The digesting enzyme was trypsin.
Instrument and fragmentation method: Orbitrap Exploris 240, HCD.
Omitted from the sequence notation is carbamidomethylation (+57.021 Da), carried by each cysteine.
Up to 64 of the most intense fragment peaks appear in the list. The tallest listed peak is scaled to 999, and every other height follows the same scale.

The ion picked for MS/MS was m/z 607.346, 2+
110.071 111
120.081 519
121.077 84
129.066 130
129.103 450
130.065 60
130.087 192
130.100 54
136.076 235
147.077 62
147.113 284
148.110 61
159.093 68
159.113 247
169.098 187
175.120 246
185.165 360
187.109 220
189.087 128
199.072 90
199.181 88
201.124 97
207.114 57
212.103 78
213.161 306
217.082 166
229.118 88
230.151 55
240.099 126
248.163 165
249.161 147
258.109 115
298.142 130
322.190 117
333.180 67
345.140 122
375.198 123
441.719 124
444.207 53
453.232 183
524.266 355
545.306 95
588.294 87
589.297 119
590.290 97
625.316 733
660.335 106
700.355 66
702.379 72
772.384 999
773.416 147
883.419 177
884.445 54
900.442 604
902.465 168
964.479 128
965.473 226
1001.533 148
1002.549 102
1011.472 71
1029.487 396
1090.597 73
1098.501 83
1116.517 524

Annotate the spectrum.
y1 +K = 147.113 | y5 = 375.198 | y7 +GI = 545.306 | y8 +D = 660.335 | y9 +L = 773.416 | y10 +E = 902.465 | y11 +V = 1001.533 | b2 +VL = 213.161 | y1-H2O = 129.103 | y1-NH3 = 130.087 | y2-NH3 = 187.109 | y10-H2O = 884.445 | a2 = 185.165

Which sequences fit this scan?
VLVELDGIGGGGK (prob. 0.99)
Probable second peptide in the scan: VSEQFTAMFR, 2+, precursor 608.30. Ions: y1 = 175.120 | y2 = 322.190 | y3 = 453.232 | y4 = 524.266 | y5 = 625.316 | y6 = 772.384 | y7 = 900.442 | y8 = 1029.487 | y9 = 1116.517